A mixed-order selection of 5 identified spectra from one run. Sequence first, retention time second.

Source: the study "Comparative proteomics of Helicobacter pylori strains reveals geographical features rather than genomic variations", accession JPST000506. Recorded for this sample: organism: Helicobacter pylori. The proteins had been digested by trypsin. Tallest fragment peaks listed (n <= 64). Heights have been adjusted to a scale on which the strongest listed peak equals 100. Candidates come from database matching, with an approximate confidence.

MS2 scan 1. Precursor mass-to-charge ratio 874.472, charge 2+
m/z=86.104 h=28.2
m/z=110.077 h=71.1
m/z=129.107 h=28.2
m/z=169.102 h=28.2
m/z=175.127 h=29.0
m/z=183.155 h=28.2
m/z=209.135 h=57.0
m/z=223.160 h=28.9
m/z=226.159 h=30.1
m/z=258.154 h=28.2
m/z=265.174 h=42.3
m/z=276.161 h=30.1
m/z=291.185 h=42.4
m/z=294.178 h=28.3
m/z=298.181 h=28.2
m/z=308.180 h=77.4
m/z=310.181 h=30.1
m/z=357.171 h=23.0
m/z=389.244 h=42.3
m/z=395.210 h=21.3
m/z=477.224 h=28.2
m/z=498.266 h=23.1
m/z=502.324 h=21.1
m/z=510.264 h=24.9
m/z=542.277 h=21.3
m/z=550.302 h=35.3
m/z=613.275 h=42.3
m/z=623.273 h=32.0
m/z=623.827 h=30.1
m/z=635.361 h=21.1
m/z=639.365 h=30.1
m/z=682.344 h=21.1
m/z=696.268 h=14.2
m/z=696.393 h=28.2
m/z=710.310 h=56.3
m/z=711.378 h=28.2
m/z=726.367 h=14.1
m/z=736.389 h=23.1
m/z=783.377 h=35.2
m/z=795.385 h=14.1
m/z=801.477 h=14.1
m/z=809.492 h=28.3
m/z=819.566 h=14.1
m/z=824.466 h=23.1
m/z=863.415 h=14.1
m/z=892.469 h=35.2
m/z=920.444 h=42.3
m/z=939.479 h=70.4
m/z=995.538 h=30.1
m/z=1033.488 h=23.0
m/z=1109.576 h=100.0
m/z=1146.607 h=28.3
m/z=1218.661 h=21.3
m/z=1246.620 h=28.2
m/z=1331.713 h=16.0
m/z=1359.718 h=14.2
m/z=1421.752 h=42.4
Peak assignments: 276.161: y2 +EK; 389.244: y3 +L; 502.324: y4 +I; 639.365: y5 +H; 696.393: y6 +G; 809.492: y7 +I; 995.538: y9 +AD; 498.266: y9(2+); 1421.752: y13; 711.378: y13(2+); 226.159: b2 +KP; 824.466: b8; 939.479: b9 +D; 1109.576: b11 +IG; 1246.620: b12 +H; 623.827: b12(2+); 1359.718: b13 +I; 258.154: y2-18; 209.135: b2-17; 310.181: b3-17; 736.389: b7-17; 1331.713: a13; 357.171: internal ADIG; 613.275: internal PLSEAD
Proposed peptide: KPTPLSEADIGHILEK [99%]
RT: 65.7 min

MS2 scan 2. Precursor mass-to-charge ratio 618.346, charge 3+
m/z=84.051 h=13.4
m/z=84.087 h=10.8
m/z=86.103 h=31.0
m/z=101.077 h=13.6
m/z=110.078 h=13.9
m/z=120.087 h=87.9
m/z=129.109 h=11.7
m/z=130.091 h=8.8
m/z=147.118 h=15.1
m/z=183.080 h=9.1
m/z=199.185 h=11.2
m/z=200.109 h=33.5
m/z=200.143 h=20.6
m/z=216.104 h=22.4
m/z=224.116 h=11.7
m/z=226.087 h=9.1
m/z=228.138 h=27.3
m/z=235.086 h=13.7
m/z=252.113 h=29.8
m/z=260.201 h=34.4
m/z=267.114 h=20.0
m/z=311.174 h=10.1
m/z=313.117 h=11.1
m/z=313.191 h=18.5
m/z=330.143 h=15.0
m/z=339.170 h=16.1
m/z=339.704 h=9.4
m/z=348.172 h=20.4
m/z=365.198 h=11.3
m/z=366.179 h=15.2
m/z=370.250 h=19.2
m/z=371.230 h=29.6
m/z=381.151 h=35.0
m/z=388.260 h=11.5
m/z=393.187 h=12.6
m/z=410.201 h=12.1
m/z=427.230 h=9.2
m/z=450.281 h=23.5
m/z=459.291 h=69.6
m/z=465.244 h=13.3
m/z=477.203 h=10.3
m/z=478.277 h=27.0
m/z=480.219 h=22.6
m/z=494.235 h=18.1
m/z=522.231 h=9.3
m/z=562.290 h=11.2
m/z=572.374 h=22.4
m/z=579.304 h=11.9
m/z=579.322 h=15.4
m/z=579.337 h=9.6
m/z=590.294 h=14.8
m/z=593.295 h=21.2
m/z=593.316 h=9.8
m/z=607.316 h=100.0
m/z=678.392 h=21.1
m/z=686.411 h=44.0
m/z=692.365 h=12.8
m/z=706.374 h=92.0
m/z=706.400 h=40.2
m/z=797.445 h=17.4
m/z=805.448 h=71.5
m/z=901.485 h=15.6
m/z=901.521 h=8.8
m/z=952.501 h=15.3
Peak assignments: 147.118: y1 +K; 260.201: y2 +L; 388.260: y3 +Q; 459.291: y4 +A; 572.374: y5 +I; 686.411: y6 +N; 901.521: y8 +SQ; 478.277: b4; 607.316: b5 +E; 706.400: b6 +V; 805.448: b7 +V; 952.501: b8 +F; 797.445: b14(2+); 130.091: y1-17; 370.250: y3-18; 371.230: y3-17; 590.294: b5-17; 199.185: a2; 450.281: a4; 579.322: a5; 678.392: a6; 313.191: internal IAQ; 330.143: internal SQN; 348.172: internal HEV-18; 365.198: internal LNH; 366.179: internal HEV; 381.151: internal NHE; 427.230: internal QNIA; 465.244: internal HEVV; 477.203: internal FSQN; 480.219: internal NHEV; 494.235: internal LNHE
Proposed peptide: LLNHEVVFSQNIAQLK [99%]
RT: 76.7 min

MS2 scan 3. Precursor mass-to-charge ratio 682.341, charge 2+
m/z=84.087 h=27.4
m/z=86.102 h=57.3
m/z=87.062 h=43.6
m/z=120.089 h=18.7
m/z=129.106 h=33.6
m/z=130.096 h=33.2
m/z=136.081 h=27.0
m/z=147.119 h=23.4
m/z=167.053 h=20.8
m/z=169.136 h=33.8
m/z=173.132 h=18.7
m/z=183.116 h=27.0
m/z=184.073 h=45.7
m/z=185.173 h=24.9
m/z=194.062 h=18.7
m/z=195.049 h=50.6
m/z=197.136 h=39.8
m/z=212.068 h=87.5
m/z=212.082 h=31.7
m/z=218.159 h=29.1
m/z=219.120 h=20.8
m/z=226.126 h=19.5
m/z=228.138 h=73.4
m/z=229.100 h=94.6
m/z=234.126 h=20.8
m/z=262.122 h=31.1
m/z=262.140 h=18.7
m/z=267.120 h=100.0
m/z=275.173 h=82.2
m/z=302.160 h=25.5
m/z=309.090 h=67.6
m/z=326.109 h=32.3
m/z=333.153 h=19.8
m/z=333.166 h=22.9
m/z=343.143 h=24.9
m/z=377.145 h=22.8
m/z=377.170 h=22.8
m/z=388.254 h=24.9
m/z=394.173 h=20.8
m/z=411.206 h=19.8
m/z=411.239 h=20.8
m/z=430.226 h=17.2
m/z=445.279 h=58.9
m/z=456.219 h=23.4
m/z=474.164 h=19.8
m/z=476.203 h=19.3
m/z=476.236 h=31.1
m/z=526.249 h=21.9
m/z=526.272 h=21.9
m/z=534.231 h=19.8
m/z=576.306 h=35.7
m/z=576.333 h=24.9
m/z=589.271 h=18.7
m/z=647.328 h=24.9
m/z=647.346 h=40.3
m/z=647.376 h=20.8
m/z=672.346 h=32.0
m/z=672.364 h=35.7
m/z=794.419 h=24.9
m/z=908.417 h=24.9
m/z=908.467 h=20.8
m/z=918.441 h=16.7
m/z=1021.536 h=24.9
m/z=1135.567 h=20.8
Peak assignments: 275.173: y3 +GAK; 388.254: y4 +L; 445.279: y5 +G; 576.306: y6 +M; 647.346: y7 +A; 794.419: y8 +F; 908.467: y9 +N; 1021.536: y10 +L; 1135.567: y11 +N; 229.100: b2 +NN; 343.143: b3 +N; 456.219: b4 +L; 212.068: b2-17; 326.109: b3-17; 228.138: internal GLG; 333.153: internal NFA
Proposed peptide: NNNLNFAMGLGAK [99%]
RT: 68.7 min

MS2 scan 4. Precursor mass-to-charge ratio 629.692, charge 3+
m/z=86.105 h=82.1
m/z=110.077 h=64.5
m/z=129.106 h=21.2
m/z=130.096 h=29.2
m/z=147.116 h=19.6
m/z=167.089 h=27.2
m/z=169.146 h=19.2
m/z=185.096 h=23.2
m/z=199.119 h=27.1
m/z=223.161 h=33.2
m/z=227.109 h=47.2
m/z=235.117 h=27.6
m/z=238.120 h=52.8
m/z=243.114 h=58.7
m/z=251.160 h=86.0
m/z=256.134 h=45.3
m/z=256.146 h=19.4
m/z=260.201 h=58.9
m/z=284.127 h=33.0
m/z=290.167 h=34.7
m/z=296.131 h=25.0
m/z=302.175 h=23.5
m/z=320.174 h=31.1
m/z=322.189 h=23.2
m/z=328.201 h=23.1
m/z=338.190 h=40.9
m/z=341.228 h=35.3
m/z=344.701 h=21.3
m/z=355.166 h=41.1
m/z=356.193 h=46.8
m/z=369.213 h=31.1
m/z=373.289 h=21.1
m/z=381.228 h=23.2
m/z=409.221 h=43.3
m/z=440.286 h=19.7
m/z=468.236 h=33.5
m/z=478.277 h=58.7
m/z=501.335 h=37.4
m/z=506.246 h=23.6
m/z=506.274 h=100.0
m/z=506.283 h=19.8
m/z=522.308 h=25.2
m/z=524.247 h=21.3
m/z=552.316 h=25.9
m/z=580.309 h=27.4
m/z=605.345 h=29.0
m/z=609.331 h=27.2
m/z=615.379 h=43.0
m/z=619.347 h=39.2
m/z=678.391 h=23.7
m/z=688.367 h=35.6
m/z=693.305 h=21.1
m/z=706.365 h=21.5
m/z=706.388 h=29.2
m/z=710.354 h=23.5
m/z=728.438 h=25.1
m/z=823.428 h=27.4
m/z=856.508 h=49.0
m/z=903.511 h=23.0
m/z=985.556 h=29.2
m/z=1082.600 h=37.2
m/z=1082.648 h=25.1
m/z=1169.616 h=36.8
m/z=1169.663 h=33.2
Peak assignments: 147.116: y1 +K; 260.201: y2 +I; 373.289: y3 +I; 501.335: y5 +GA; 615.379: y6 +N; 728.438: y7 +L; 856.508: y9 +GA; 985.556: y10 +E; 1082.600: y11 +P; 1169.663: y12 +S; 605.345: b6; 580.309: b12(2+)
Proposed peptide: VPSAIHLSPEGALNGAIIK [99%]
RT: 94.1 min

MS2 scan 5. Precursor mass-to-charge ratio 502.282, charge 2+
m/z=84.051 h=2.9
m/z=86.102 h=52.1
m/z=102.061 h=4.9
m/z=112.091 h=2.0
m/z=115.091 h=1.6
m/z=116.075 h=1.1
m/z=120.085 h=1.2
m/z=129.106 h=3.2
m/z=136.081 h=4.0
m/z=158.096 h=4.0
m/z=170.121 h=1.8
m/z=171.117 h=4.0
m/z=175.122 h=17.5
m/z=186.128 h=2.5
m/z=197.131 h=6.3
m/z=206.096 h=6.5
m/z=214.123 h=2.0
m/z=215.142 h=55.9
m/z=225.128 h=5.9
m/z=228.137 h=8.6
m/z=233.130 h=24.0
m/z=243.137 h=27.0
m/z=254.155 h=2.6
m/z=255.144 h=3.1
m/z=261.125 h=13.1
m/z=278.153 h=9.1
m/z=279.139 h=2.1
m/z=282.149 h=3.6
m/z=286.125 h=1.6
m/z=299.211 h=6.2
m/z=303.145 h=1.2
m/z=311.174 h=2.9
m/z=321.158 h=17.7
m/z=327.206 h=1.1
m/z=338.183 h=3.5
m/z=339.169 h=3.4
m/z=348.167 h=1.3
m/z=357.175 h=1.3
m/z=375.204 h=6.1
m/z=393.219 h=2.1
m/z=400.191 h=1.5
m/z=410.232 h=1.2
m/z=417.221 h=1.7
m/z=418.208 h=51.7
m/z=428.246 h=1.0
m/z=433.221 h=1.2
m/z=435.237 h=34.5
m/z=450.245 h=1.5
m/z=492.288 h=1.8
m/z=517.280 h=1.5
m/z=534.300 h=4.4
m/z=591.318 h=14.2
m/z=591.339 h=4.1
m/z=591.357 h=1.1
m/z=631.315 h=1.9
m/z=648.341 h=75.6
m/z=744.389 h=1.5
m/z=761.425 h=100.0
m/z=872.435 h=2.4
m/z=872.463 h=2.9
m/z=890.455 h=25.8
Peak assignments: 175.122: y1 +R; 338.183: y2 +Y; 435.237: y3 +P; 534.300: y4 +V; 591.318: y5 +G; 648.341: y6 +G; 761.425: y7 +L; 890.455: y8 +E; 243.137: b2 +IE; 158.096: y1-17; 321.158: y2-17; 417.221: y3-18; 418.208: y3-17; 517.280: y4-17; 631.315: y6-17; 744.389: y7-17; 872.463: y8-18; 225.128: b2-18; 215.142: a2; 197.131: internal VP; 228.137: internal LGG; 233.130: internal PY-28; 261.125: internal PY; 311.174: internal GGVP; 327.206: internal LGGV; 357.175: internal ELGG
Proposed peptide: IELGGVPYR [99%]
RT: 12.6 min